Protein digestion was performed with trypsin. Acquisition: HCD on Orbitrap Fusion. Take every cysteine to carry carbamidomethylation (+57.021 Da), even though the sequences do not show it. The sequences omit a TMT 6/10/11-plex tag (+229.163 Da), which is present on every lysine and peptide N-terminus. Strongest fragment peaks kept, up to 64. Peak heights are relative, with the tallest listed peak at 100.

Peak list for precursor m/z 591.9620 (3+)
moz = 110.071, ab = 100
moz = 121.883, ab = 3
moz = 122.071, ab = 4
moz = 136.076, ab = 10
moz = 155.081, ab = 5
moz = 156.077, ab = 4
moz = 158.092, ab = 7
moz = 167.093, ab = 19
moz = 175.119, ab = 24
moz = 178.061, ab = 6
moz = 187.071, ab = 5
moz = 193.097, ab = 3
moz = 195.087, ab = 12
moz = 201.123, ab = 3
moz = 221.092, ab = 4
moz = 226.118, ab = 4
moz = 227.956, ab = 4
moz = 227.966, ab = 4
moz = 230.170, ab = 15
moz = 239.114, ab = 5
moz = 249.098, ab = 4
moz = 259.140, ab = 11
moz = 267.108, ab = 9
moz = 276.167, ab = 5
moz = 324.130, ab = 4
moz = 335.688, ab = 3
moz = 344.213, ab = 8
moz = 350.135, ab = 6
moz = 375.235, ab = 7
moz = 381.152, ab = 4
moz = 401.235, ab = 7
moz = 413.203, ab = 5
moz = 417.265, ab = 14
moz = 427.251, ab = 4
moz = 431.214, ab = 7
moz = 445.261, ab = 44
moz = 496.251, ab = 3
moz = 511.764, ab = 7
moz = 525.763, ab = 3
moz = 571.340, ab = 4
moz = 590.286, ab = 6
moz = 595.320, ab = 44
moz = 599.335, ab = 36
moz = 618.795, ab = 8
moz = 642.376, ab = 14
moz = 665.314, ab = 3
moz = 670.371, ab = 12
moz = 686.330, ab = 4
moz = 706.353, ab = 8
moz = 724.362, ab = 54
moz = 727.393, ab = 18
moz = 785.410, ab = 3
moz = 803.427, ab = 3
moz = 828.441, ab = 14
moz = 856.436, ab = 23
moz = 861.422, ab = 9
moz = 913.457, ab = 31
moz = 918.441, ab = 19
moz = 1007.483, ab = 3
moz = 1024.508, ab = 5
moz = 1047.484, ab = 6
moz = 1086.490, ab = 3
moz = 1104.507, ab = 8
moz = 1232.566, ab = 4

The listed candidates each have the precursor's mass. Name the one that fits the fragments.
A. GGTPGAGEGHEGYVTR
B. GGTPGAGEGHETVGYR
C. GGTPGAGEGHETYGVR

GGTPGAGEGHEGYVTR, candidate A. Series b and y, matched ions: 22 for A, 19 for B and 19 for C.

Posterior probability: 99%
Identified fragments:
175.119 y1+
276.167 y2+
375.235 y3+
595.320 y5+
724.362 y6+
861.422 y7+
431.214 y7++
918.441 y8+
1047.484 y9+
1104.507 y10+
1232.566 y12+
665.314 y13++
344.213 b2+
445.261 b3+
599.335 b5+
670.371 b6+
727.393 b7+
856.436 b8+
913.457 b9+
525.763 b10++
590.286 b11++
618.795 b12++
158.092 y1-NH3+
259.140 y2-NH3+
706.353 y6-H2O+
1086.490 y10-H2O+
427.251 b3-H2O+
417.265 a3+
571.340 a5+
642.376 a6+
828.441 a8+
155.081 PG internal
167.093 GH-CO internal
187.071 GE internal
193.097 GY-CO internal
195.087 GH internal
201.123 VT internal
221.092 GY internal
226.118 PGA internal
239.114 HE-CO internal
249.098 HE-H2O internal
267.108 HE internal
324.130 EGH internal
350.135 EGY internal
381.152 GEGH internal
110.071 H immonium
136.076 Y immonium
230.170 cleaved tag